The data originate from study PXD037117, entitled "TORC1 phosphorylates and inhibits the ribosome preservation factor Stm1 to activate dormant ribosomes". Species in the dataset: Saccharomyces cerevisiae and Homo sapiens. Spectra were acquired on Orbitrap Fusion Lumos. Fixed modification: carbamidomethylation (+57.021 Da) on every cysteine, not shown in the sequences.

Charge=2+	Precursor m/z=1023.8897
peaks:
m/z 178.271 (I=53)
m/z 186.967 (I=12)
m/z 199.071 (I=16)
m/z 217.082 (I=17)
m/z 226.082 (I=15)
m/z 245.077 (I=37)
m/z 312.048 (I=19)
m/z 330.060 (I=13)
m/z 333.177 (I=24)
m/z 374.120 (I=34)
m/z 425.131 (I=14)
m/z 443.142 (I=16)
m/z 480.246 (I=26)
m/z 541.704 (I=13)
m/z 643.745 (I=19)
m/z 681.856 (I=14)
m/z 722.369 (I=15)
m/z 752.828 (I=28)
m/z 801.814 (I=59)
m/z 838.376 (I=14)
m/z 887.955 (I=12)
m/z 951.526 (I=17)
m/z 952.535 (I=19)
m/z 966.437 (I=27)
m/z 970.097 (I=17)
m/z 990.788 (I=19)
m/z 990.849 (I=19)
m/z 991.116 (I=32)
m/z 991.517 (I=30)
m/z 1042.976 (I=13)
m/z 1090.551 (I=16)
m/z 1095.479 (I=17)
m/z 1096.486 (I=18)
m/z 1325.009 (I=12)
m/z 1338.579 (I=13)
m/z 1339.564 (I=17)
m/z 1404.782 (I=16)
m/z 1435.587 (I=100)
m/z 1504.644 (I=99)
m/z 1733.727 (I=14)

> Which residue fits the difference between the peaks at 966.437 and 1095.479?
The spacing of 129.042 matches glutamate (E), whose residue mass is 129.043.

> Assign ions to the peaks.
y3+ +GEK = 333.18; y4+ +F = 480.25; y6+ +EL = 722.37; y8+ +ED = 966.44; y9+ +E = 1095.48; y11+ +EN = 1338.58; y13++ +PS(ph) = 801.81; b2+ +DE = 245.08; b3+ +E = 374.12; y13-H3PO4+ = 1504.64; y13-H3PO4++ = 752.83; a2+ = 217.08; y9+ isotope = 1096.49; y11+ isotope = 1339.56

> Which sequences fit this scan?
DEEAPS(ph)ENEEDELFGEK
Est. probability: 0.99

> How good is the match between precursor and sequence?
A theoretical m/z of 1023.8886 puts the error at +1.1 ppm.

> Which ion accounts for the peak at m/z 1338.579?
The identity of the m/z 1338.579 peak is y11+: the last 11 residues (ENEEDELFGEK), charge 1+.

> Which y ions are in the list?
y3, y4, y6, y8, y9, y11 and y13.

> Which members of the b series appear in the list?
b2 and b3.